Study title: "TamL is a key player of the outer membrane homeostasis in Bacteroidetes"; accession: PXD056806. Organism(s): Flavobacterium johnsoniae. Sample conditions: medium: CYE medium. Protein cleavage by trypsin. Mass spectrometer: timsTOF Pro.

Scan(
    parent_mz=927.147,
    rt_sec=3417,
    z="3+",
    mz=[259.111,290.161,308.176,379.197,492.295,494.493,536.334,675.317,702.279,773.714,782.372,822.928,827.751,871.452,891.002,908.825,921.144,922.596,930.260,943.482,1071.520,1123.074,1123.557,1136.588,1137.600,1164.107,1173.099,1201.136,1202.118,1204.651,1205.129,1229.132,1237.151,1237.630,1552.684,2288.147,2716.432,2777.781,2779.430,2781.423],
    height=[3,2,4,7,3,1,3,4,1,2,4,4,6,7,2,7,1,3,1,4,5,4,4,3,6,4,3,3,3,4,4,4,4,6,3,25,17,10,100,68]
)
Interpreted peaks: 2288.147 y22, 308.176 b3, 1164.107 b23-NH3^2, 1123.074 b22^2, 492.295 b5, 1136.588 b12, 1201.136 y23^2, 290.161 b3-H2O, 921.144 precursor-H2O^3
Peptide call: GIHAIGGM[Oxidation]AAQIPIRNNEEANAVAFAK
Probability correct: 60%
Other possibilities: nothing close